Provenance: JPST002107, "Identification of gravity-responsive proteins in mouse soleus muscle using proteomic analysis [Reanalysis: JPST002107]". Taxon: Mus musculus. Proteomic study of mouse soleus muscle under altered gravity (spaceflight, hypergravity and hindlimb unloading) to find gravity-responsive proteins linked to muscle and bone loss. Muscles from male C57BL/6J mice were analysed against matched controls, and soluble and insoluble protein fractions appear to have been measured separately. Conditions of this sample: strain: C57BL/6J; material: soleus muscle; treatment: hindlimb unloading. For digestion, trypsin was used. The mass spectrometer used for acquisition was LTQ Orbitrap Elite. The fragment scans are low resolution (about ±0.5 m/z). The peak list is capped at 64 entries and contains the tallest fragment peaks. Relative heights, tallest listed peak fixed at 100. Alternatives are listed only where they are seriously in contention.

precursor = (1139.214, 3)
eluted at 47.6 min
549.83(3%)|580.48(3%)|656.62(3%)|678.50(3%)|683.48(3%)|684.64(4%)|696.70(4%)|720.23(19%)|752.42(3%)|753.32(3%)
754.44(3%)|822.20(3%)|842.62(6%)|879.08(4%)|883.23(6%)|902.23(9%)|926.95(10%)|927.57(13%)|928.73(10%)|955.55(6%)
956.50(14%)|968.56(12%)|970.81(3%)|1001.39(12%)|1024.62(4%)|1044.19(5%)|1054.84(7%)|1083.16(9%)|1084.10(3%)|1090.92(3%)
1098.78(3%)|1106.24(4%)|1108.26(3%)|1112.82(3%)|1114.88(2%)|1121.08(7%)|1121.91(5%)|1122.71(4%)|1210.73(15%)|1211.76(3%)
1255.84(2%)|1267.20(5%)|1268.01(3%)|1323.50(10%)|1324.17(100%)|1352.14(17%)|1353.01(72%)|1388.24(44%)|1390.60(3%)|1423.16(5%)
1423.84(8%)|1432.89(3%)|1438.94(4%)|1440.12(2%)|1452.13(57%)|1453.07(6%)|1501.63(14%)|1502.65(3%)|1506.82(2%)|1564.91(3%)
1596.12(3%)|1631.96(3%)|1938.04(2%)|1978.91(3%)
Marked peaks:
549.83 → y12(2+)
1438.94 → y16
720.23 → y16(2+)
926.95 → y20(2+)
955.55 → y21(2+) +G
1054.84 → y23(2+) +PT
1083.16 → y24(2+) +G
1210.73 → y27(2+) +GPT
1267.20 → y28(2+) +P[Oxidation]
1323.50 → y29(2+) +P[Oxidation]
1352.14 → y30(2+) +G
902.23 → y30(3+)
1423.16 → y32(2+) +AA
1452.13 → y33(2+) +G
1501.63 → y34(2+) +V
1001.39 → y34(3+)
1506.82 → b18
752.42 → b10-H2O
968.56 → y33(3+) or a12
1440.12 → y16 M+1
Best hit: GNDGAVGAAGP[Oxidation]P[Oxidation]GPTGPTGPP[Oxidation]GFP[Oxidation]GAVGAKGEAGPQGAR [0.35]; alternatively another sequence or form [0.65]
Neutral mass: 3414.620 Da